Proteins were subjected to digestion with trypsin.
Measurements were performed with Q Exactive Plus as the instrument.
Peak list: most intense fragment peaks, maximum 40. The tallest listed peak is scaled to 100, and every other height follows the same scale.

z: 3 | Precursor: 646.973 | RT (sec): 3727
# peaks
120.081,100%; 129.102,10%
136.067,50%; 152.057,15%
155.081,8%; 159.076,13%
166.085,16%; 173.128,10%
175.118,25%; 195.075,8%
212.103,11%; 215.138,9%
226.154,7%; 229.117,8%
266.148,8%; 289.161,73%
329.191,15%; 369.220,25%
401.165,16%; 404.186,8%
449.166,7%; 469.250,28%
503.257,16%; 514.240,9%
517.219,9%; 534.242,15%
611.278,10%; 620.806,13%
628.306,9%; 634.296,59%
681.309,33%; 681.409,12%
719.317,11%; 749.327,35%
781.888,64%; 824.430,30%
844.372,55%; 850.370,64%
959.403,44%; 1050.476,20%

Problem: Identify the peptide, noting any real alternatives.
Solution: NPSFIC(cam)VATVTDMVDNR
ID confidence: secure, 99%

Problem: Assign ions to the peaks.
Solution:
120.081 → imm. F
175.118 → y_1
195.075 → b_2-NH3
212.103 → b_2
289.161 → y_2
404.186 → y_3
503.257 → y_4
634.296 → y_5
719.317 → b_6
749.327 → y_6
850.370 → y_7
1050.476 → y_9

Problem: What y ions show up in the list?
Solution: y1, y2, y3, y4, y5, y6, y7 and y9.

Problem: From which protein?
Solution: Lethal(3)malignant brain tumor-like protein 3 (L3MBTL3, Q96JM7), residues 384 to 400.

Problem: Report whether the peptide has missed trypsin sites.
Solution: The peptide contains none.

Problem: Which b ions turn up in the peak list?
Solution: b2 and b6.